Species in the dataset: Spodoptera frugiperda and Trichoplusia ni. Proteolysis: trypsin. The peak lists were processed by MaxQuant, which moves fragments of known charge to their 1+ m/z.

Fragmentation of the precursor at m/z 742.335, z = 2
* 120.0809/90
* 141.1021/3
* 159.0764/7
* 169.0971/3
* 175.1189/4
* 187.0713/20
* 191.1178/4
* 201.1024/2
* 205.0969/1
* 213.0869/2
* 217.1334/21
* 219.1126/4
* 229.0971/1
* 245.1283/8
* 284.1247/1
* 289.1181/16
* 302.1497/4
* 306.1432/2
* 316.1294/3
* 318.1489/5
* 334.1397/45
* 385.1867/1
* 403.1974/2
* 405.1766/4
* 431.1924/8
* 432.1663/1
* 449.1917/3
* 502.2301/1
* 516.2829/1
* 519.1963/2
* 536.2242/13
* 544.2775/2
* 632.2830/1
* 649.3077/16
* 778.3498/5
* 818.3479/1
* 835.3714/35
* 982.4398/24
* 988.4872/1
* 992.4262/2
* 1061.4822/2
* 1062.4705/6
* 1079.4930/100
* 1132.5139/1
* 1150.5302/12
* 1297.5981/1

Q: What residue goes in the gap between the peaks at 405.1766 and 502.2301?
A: Subtraction gives 97.0535, which matches the residue mass of proline (P) (97.0528).

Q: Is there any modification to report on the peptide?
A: Yes, namely carbamidomethylation on C12.

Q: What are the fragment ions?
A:
120.0809 Imm-F
141.1021 AP-CO internal
159.0764 a2
169.0971 AP internal
175.1189 y1
187.0713 b2
191.1178 AF-CO internal
205.0969 FG internal
217.1334 PF-CO internal
219.1126 AF internal
245.1283 PF internal
302.1497 PFG internal
306.1432 a3
316.1294 b3-H2O
334.1397 b3
405.1766 b4
431.1924 PFGE internal
432.1663 y3-NH3
449.1917 y3
502.2301 b5
519.1963 y4-NH3
536.2242 y4
544.2775 PFGEI internal
632.2830 y5-NH3
778.3498 y6
818.3479 y7-NH3
982.4398 y8
1061.4822 y9-H2O
1062.4705 y9-NH3
1079.4930 y9
1150.5302 y10
1297.5981 y11

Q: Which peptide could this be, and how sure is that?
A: DAFAPFGEISNC(+57.02)R, 99%

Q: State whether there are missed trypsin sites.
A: There are none.

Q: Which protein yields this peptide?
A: Nucleolysin TIAR isoform X1 (LOC118275423, A0A2H1WI71, Spodoptera frugiperda), residues 114 to 126; the same sequence is also encoded elsewhere (other genes: 1).